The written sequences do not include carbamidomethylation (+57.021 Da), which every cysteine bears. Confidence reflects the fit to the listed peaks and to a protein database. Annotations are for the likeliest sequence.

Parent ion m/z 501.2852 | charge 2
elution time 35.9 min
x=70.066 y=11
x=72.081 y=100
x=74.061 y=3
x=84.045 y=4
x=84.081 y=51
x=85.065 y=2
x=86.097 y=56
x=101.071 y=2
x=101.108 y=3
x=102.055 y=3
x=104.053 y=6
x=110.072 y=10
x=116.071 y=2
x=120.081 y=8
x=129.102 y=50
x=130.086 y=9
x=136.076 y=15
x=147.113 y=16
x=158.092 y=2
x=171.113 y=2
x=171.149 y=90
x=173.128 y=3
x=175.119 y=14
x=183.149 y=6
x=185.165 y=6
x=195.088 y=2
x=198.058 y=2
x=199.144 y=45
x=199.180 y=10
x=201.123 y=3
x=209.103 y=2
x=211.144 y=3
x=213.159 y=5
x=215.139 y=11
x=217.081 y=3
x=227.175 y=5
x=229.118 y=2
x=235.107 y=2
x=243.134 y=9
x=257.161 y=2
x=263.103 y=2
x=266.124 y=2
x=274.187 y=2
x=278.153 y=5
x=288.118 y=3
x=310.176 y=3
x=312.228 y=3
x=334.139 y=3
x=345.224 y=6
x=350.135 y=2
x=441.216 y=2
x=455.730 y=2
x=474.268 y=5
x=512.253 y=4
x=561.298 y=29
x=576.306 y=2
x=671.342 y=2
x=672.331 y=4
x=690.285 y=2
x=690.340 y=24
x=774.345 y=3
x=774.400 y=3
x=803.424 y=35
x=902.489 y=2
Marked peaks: 175.119 y1, 274.187 y2, 345.224 y3, 474.268 y4, 561.298 y5, 690.340 y6, 803.424 y7, 902.489 y8, 199.144 b2, 312.228 b3, 158.092 y1-NH3, 257.161 y2-NH3, 672.331 y6-H2O, 171.149 a2, 171.113 AV internal, 185.165 VL-CO internal, 213.159 VL internal, 215.139 LE-CO internal, 217.081 ES internal, 243.134 LE internal, 288.118 SEA internal, 72.081 immonium V, 84.045 immonium E-H2O, 86.097 immonium L/I, 102.055 immonium E
Top candidate: VVLESEAVR (high)
Mods: none
Precursor error: +0.5 ppm
Bonds covered: 8 of 8
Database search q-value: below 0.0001
Source protein: Coatomer subunit gamma (copg2, A0A8C4I4I6)
Residues: 530-538
Neutral mass: 1000.556 Da
Order not fixed by the main ion series: none

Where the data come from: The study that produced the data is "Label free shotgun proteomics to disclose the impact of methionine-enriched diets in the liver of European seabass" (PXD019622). The material is from Dicentrarchus labrax. Sample conditions: material: liver; time: 85 days of feeding. Peptides were produced with trypsin as the protease. The peptides were measured on Q Exactive.